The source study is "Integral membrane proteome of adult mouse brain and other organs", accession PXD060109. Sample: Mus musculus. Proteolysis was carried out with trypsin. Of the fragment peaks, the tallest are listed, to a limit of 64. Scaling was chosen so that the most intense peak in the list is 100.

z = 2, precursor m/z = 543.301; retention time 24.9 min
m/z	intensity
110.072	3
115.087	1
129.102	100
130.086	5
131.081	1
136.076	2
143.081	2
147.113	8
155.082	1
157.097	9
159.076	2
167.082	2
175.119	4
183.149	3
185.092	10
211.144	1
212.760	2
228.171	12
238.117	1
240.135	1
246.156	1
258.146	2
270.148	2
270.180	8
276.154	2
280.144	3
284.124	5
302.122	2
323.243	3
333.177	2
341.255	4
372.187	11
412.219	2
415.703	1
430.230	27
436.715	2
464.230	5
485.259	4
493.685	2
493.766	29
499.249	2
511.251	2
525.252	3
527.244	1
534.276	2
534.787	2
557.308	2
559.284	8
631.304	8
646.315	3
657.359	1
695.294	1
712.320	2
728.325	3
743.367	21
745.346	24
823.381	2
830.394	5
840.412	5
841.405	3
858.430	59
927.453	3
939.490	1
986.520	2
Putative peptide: VKLNSNPGEK
Match confidence: very high, 99%
Alternatives: none in contention
Share of listed intensity explained: 68%
Bonds covered: 8 of 9
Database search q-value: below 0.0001
Protein match: Neuronal vesicle trafficking-associated protein 2 (Nsg2, P47759)
Residues: 2-11
Stretches of unproven order: S5-N6
Assignments: 129.102 is y1-H2O; 130.086 is y1-NH3; 147.113 is y1; 155.082 is internal PG; 211.144 is b2-NH3; 228.171 is b2; 258.146 is y2-H2O; 276.154 is y2; 284.124 is internal PGE; 323.243 is b3-H2O; 333.177 is y3; 341.255 is b3; 412.219 is y4-H2O; 430.230 is y4; 493.766 is y9^2; 527.244 is y5-NH3; 534.787 is precursor-NH3^2; 631.304 is y6; 728.325 is y7-NH3; 745.346 is y7; 841.405 is y8-NH3; 858.430 is y8; 939.490 is b9; 986.520 is y9
Further peaks fit a co-eluting peptide: ASPSPSPSEAR (2+, m/z 543.26): 159.076 is b2; 175.119 is y1; 246.156 is y2; 559.284 is y5; 646.315 is y6; 743.367 is y7; 830.394 is y8; 927.453 is y9